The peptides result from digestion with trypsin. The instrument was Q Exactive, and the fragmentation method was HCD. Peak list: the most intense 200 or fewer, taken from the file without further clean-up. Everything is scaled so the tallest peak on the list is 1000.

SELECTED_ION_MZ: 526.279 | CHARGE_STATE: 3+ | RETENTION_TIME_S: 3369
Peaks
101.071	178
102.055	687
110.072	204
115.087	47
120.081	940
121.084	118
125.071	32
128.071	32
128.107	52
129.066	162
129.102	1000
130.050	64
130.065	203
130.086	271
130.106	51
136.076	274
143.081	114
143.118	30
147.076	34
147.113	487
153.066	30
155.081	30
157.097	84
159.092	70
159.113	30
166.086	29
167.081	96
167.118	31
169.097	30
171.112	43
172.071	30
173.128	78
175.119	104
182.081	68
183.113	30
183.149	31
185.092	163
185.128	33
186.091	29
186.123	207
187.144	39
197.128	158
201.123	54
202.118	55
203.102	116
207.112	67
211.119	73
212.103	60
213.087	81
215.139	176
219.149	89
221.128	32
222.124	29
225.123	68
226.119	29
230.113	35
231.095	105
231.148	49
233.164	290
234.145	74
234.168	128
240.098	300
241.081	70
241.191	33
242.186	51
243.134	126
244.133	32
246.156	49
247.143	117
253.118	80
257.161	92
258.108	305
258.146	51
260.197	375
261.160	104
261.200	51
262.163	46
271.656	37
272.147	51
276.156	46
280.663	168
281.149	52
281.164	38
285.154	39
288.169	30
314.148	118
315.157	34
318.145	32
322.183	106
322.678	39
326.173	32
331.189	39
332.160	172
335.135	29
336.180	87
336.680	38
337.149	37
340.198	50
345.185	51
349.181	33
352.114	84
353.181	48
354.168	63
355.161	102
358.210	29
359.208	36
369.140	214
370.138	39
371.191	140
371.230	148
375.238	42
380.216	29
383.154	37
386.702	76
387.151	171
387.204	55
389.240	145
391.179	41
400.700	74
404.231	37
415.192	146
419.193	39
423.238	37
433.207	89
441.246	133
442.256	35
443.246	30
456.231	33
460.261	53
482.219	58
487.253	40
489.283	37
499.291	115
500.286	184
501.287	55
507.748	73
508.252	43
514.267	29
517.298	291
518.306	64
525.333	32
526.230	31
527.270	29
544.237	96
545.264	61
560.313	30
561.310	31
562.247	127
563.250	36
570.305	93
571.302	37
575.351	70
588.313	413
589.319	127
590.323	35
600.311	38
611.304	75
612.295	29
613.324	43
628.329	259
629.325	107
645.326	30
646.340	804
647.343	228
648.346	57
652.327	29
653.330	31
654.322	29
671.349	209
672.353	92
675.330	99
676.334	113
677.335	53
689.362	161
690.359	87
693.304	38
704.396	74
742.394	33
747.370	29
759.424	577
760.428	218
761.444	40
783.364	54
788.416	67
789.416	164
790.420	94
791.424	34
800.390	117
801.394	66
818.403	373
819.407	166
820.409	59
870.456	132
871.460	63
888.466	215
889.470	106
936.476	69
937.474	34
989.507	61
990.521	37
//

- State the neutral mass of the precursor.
  The neutral mass is 1575.815 Da, from (m/z − 1.00728) × 3.

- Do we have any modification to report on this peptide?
  No reportable modification.

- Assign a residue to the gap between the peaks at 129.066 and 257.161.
  The residue mass of lysine (K) is 128.095, which matches the gap of 128.095.

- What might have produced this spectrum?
  1. AGKPSFTEIEQELK: 0.99

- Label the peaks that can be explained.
  101.071 is a2 | 102.055 is Imm-E | 120.081 is b3-H2O 2+ | 129.066 is b2 | 129.102 is y1-H2O | 130.086 is y1-NH3 | 147.113 is y1 | 157.097 is internal-PS-CO | 167.081 is internal-PS-H2O | 169.097 is b4-NH3 2+ | 185.092 is internal-PS | 186.123 is internal-GK | 203.102 is internal-TE-CO | 213.087 is internal-TE-H2O | 215.139 is internal-EI-CO | 221.128 is b5 2+ | 225.123 is internal-EI-H2O | 230.113 is internal-EQ-CO | 231.095 is internal-TE | 240.098 is internal-EQ-H2O | 242.186 is y2-H2O | 243.134 is internal-EI | 257.161 is b3 | 258.108 is internal-EQ | 260.197 is y2 | 261.200 is y2 isotope | 314.148 is internal-PSF-H2O | 315.157 is y5-NH3 2+ | 332.160 is internal-PSF | 336.180 is b7-H2O 2+ | 336.680 is b7-H2O 2+ isotope | 345.185 is b7 2+ | 353.181 is internal-IEQ-H2O | 369.140 is internal-EQE-H2O | 371.191 is internal-IEQ | 371.230 is y3-H2O | 380.216 is y6 2+ | 387.151 is internal-EQE | 389.240 is y3 | 400.700 is b8-H2O 2+ | 423.238 is b5-H2O | 433.207 is internal-PSFT | 441.246 is b5 | 499.291 is y4-H2O | 517.298 is y4 | 518.306 is y4 isotope | 562.247 is internal-PSFTE | 563.250 is internal-PSFTE isotope | 570.305 is b6-H2O | 588.313 is b6 | 589.319 is b6 isotope | 590.323 is b6 2nd isotope | 628.329 is y5-H2O | 646.340 is y5 | 647.343 is y5 isotope | 648.346 is y5 2nd isotope | 652.327 is y11-NH3 2+ | 671.349 is b7-H2O | 672.353 is b7-H2O isotope | 675.330 is internal-PSFTEI | 689.362 is b7 | 690.359 is b7 isotope | 742.394 is y6-NH3 | 759.424 is y6 | 760.428 is y6 isotope | 800.390 is b8-H2O | 801.394 is b8-H2O isotope | 818.403 is b8 | 819.407 is b8 isotope | 820.409 is b8 2nd isotope | 870.456 is y7-H2O | 871.460 is y7-H2O isotope | 888.466 is y7 | 889.470 is y7 isotope | 989.507 is y8